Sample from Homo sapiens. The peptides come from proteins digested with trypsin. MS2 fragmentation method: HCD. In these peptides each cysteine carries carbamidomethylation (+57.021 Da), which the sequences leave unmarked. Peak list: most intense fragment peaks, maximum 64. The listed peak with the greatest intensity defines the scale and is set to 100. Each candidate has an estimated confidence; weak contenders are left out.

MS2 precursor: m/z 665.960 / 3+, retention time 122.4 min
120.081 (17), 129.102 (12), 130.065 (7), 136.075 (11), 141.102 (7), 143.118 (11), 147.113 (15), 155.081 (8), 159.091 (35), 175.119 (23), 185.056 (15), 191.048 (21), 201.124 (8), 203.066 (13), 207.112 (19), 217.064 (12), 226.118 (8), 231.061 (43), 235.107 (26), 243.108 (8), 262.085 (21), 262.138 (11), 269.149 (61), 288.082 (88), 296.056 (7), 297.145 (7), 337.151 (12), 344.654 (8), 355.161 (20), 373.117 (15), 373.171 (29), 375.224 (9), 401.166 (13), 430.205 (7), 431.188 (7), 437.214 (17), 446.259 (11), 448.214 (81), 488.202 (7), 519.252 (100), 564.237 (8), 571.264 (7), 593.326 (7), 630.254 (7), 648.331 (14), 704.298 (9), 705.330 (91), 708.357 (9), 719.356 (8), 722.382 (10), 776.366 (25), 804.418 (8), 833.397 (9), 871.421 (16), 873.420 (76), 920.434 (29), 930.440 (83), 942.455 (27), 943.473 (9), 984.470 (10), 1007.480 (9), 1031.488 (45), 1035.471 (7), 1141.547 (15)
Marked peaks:
175.119	y1 +R
448.214	y4 +GSE
519.252	y5 +A
705.330	y6 +W
776.366	y7 +A
873.420	y8 +P
437.214	y8++
930.440	y9 +G
1031.488	y10 +T
231.061	b2 +DD
288.082	b3 +G
401.166	b4 +I
488.202	b5 +S
430.205	y4-H2O
431.188	y4-NH3
344.654	y6-NH3++
203.066	a2
373.171	a4
155.081	int GP
201.124	int IS
207.112	int SF-CO
226.118	int GPA
235.107	int SF
120.081	imm F
159.091	imm W
Putative peptide: DDGISFSN(+0.98)QTGPAWAGSER
Certainty: tentative
Could also be: DDGISFSNQTGPAWAGSER isolated at M+1 [speculative]; DDGISFSNQ(+0.98)TGPAWAGSER [speculative]
Source protein: Eukaryotic translation initiation factor 2 subunit 2 (EIF2S2, P20042)